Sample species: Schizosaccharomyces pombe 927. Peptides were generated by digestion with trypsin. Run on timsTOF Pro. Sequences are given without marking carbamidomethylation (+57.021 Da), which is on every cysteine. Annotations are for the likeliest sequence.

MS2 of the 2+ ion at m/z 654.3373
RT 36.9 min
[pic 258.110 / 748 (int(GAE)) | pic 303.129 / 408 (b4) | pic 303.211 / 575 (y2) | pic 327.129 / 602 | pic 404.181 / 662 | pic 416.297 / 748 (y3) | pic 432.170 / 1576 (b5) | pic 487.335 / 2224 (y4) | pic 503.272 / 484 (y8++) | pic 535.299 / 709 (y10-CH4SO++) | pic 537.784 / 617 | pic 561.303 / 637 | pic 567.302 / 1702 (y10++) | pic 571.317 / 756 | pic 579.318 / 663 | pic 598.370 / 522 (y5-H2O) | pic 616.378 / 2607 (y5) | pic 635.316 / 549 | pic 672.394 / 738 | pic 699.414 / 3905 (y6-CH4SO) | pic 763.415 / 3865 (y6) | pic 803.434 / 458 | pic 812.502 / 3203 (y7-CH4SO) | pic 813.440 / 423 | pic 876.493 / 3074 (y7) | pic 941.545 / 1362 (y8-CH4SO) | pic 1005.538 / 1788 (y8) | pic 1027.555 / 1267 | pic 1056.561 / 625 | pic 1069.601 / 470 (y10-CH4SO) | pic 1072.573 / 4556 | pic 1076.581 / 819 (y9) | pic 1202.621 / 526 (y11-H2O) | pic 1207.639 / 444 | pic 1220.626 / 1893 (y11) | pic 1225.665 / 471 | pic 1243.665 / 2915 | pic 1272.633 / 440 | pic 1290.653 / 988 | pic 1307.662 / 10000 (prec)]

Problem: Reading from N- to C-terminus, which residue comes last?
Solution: K (lysine).

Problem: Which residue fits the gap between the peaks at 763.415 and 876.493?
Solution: Between the peaks lies a gap of 113.078, matching leucine or isoleucine (L/I), for which the residue mass is 113.084.

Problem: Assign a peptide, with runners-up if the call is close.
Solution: SSGAEIM[Oxidation]EAIRK, 0.99

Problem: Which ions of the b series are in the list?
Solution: b4 and b5.

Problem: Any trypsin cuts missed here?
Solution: 1 (after R11).

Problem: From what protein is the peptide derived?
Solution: ATP synthase subunit alpha, mitochondrial (atp1, P24487), residues 502 to 513.